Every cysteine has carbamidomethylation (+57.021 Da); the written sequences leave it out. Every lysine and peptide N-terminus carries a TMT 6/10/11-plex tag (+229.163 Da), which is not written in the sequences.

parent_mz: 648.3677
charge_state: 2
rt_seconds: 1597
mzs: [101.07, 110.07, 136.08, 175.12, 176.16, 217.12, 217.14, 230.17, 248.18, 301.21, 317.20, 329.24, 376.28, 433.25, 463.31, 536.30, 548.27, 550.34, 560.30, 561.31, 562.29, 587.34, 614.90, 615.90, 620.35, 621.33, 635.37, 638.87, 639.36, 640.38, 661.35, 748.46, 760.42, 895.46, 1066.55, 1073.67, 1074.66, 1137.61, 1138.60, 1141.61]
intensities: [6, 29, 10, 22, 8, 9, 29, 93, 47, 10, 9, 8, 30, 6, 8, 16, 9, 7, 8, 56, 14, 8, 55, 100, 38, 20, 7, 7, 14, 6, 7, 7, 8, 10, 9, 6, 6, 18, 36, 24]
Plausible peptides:
  SCALVCK [probable]
Modified residues: only the fixed ones
Molecular formula: C49[13C]8H100N12[15N]2O15S2
Theoretical neutral mass: 1294.7143 Da
Matched intensity: 24%
Bonds covered: 5 of 6
Protein match: F-box/SPRY domain-containing protein 1 (Fbxo45, A0A8I6AS59)
Position in protein: 61-67
Taxon: Rattus norvegicus
Precursor neutral mass: 1294.721 Da
Stretches of unproven order: C2-A3
Ions assigned: 230.17: whole tag, 317.20: b1, 376.28: y1, 536.30: y2, 548.27: b3, 635.37: y3, 639.36: precursor-H2O²⁺, 661.35: b4, 748.46: y4, 760.42: b5

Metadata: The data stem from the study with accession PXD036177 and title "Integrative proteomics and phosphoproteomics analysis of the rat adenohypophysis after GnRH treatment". The sample was sourced from Rattus norvegicus. Protease used: trypsin. Fragmentation: HCD; instrument: Q Exactive HF.